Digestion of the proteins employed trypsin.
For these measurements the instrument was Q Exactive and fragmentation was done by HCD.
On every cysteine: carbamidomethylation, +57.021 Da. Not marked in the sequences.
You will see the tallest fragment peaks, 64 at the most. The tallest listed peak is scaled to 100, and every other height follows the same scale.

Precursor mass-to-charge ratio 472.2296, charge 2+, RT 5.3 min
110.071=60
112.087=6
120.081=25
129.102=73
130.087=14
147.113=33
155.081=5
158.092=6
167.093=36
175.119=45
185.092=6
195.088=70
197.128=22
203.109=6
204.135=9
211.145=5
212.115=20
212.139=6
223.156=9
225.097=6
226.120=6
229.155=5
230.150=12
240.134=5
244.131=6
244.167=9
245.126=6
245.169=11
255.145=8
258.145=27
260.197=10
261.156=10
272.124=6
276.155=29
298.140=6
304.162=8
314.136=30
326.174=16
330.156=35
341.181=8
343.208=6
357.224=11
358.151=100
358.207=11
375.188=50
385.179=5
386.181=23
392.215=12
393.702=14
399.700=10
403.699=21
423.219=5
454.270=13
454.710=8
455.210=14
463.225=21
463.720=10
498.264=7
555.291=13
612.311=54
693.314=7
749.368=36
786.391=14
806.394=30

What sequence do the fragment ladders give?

With a charge of 2+, the precursor at m/z 472.2296 amounts to 942.445 Da as a neutral molecule.

Starting from water plus a proton (19.018), the y series reads from the C-terminus:
y1 175.119: +156.101 = R
y2 304.162: +129.043 = E
y4 498.264: +194.102 = a mass that would fit P + P
y5 555.291: +57.027 = G
y6 612.311: +57.020 = G
y7 749.368: +137.057 = H
y8 806.394: +57.026 = G
From the last y ion to the whole peptide (MH+): 137.06 = H

Reading, N- to C-terminus: HGHGG<gap 194.102>ER (unresolved stretches are given as masses).

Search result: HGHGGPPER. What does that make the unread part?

194.102: PP, 194.106 by calculation
The peptide's calculated mass is 942.442 Da.

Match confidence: 0.99
Peak assignments: 110.071 (imm(H)) | 112.087 (imm(R-17)) | 155.081 (internal-GP) | 158.092 (y1-17) | 167.093 (a2) | 175.119 (y1) | 195.088 (b2) | 272.124 (b6(2+)) | 304.162 (y2) | 314.136 (b3-18) | 375.188 (y7(2+)) | 403.699 (y8(2+)) | 463.225 (prec-18(2+)) | 463.720 (prec-17(2+)) | 498.264 (y4) | 555.291 (y5) | 612.311 (y6) | 749.368 (y7) | 806.394 (y8)